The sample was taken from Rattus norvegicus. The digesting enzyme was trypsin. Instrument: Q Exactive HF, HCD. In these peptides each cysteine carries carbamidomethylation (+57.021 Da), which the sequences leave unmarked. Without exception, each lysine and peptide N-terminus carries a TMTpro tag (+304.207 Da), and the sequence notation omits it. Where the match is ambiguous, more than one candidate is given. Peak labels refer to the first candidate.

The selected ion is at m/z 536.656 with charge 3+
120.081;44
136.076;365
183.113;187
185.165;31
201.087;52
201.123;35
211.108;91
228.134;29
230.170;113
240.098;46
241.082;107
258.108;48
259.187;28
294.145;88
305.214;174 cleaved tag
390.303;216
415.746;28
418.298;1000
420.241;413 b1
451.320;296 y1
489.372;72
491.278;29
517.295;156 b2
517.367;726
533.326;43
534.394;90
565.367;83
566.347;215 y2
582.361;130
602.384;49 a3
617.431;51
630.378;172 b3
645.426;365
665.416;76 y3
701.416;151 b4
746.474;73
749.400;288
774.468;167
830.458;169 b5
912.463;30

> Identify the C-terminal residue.
K = lysine.

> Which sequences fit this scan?
DPLAELVDK
Match confidence: high, 99%

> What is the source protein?
Sulfotransferase 1E1 (Sult1e1, P52844), residues 214 to 222 (shared; other genes: 1).